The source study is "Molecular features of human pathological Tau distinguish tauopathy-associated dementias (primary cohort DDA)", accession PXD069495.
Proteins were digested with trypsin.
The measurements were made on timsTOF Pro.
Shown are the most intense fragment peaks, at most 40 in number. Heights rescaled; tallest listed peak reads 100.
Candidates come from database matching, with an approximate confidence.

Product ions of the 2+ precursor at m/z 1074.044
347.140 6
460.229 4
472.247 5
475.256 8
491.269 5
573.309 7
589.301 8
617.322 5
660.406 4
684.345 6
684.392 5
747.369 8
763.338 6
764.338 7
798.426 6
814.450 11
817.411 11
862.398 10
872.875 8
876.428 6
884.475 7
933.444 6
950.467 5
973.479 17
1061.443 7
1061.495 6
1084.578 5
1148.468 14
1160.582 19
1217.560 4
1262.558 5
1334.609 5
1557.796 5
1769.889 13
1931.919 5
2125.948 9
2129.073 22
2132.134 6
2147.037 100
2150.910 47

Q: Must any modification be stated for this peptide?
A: Yes, this peptide carries propionamide on C14.

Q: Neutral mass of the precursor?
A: The neutral mass is 2146.073 Da, from (m/z − 1.00728) × 2.

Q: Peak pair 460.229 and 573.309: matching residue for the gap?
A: A difference of 113.080 is observed; it matches leucine or isoleucine (L/I), residue mass 113.084.

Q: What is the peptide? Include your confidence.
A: TNMLLQLDGSTPIC(pam)EDIGR
Reliability: high

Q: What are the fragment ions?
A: {"347.140": "b3", "460.229": "b4", "573.309": "b5", "589.301": "y5", "684.345": "b6-NH3", "763.338": "y6", "814.450": "b7", "876.428": "y7", "973.479": "y8"}

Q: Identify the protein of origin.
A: Mitochondrial-processing peptidase subunit beta (PMPCB, O75439), residues 406 to 424.